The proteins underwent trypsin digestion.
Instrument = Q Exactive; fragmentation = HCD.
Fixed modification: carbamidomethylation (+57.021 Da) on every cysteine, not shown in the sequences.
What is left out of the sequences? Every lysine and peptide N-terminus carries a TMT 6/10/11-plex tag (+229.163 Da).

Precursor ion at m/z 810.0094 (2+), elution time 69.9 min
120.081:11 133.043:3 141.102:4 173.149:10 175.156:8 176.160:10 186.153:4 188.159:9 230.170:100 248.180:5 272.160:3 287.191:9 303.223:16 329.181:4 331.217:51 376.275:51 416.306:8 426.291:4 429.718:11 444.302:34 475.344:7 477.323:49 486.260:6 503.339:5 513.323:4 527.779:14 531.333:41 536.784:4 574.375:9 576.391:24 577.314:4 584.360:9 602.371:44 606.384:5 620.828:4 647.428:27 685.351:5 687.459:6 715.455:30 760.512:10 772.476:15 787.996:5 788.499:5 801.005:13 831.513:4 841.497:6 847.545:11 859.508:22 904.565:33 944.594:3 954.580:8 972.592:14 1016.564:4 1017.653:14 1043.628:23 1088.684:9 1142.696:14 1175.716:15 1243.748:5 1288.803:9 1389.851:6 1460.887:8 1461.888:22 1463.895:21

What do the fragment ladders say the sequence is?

The 2+ precursor ion, m/z 810.0094, has neutral mass 1618.004 Da.

Starting from water plus a proton (19.018), the y series reads from the C-terminus:
y1 376.275: +357.257 = K(+229.16)
y2 477.323: +101.048 = T
y3 576.391: +99.068 = V
y4 647.428: +71.037 = A
y5 760.512: +113.084 = L/I
y6 847.545: +87.033 = S
y7 904.565: +57.020 = G
y8 1017.653: +113.088 = L/I
y9 1088.684: +71.031 = A
y10 1175.716: +87.032 = S
y11 1288.803: +113.087 = L/I
From the final y ion to the whole peptide (MH+): 330.21 = T with the terminal +229.16

b series, N-terminal end first, starting from the mass of a proton (1.007):
b1 331.217: +330.210 = T with the terminal +229.16
b2 444.302: +113.085 = L/I
b3 531.333: +87.031 = S
b4 602.371: +71.038 = A
b5 715.455: +113.084 = L/I
b6 772.476: +57.021 = G
b7 859.508: +87.032 = S
b8 972.592: +113.084 = L/I
b9 1043.628: +71.036 = A
b10 1142.696: +99.068 = V
b11 1243.748: +101.052 = T
Last b ion to MH+ minus water: 357.25 = K(+229.16)

This spectrum was matched to TLSALGSLAVTK, which has a computed mass of 1618.007 Da. The mass differences alone cannot distinguish L from I.

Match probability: 99%
Annotation: intact tag (230.170), int LSA (272.160), a1 (303.223), int SALG (329.181), b1 (331.217), y1 (376.275), a2 (416.306), b2-H2O (426.291), b2 (444.302), y2 (477.323), a3 (503.339), b3-H2O (513.323), b3 (531.333), a4 (574.375), y3 (576.391), b4-H2O (584.360), b4 (602.371), y4 (647.428), a5 (687.459), b5 (715.455), y5 (760.512), b6 (772.476), parent-H2O++ (801.005), a7 (831.513), b7-H2O (841.497), y6 (847.545), b7 (859.508), y7 (904.565), a8 (944.594), b8-H2O (954.580), b8 (972.592), y8 (1017.653), b9 (1043.628), y9 (1088.684), b10 (1142.696), y10 (1175.716), b11 (1243.748), y11 (1288.803)